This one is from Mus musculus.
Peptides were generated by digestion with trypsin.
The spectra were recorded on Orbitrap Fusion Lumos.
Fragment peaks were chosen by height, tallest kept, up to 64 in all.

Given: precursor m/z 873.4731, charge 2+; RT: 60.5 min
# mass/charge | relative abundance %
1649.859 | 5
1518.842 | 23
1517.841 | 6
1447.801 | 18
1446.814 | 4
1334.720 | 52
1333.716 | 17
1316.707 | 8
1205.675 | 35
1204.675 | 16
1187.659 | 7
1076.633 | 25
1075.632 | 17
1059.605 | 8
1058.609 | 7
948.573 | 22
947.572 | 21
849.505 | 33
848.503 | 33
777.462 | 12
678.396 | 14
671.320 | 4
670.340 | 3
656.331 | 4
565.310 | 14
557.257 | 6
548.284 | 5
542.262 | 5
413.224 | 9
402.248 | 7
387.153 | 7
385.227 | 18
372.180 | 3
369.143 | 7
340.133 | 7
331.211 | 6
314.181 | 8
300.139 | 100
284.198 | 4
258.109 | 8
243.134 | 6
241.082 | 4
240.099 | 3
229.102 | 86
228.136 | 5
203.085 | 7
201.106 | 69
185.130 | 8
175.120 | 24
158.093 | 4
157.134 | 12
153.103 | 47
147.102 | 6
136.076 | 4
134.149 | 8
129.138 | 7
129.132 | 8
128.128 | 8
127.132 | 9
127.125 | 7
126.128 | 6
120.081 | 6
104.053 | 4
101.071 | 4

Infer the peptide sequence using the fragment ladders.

The precursor at m/z 873.4731 with charge 2+ has a neutral mass of 1744.932 Da.

y-ion ladder, read starting at the C-terminus, from H2O plus a proton (19.018):
y1 175.120: +156.102 = R
y? 331.211: +156.091 = a gap (could be R, or G + V, in either order)
y? 402.248: +71.037 = A
y? 565.310: +163.062 = Y
y? 678.396: +113.086 = L/I
y? 777.462: +99.066 = V
y? 848.503: +71.041 = A
y? 947.572: +99.069 = V
y? 1075.632: +128.060 = Q
y? 1204.675: +129.043 = E
y? 1333.716: +129.041 = E
y? 1446.814: +113.098 = L/I
y? 1517.841: +71.027 = A
Going from the last y ion to the whole peptide (MH+): 228.10 = a gap (could be D + L/I, or E + V, or M + P, or N + N, in either order)

The b ions, taken from the N-terminus, build up from a proton (1.007):
b2 229.102: +228.095 = a gap (could be D + L/I, or E + V, or M + P, or N + N, in either order)
b3 300.139: +71.037 = A
b4 413.224: +113.085 = L/I
b5 542.262: +129.038 = E

These singly charged ions give only part of the sequence: {228.095}ALEEQVAVLYA{156.091}R. Mass does not tell L from I, so L stands for either.

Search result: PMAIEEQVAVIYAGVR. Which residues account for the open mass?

PM accounts for the 228.095 gap (calc. 228.093).
GV accounts for the 156.091 gap (calc. 156.090).
The whole peptide comes to 1744.918 Da, against 1744.932 measured.

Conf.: confident
Peak assignments:
Q immonium	101.071
M immonium	104.053
Y immonium	136.076
AI-CO internal	157.134
y1-NH3	158.093
y1	175.120
AI internal	185.130
a2	201.106
MA internal	203.085
QV internal	228.136
b2	229.102
EQ-H2O internal	240.099
IE internal	243.134
EQ internal	258.109
AVI internal	284.198
b3	300.139
y3-NH3	314.181
y3	331.211
EEQ-H2O internal	369.143
IEE internal	372.180
a4	385.227
EEQ internal	387.153
y4	402.248
b4	413.224
b5	542.262
y5-NH3	548.284
y5	565.310
y6	678.396
y7	777.462
y8	848.503
y8 13C	849.505
y9	947.572
y9 13C	948.573
y10-NH3	1058.609
y10-NH3 13C	1059.605
y10	1075.632
y11	1204.675
y12	1333.716
y13	1446.814
y14	1517.841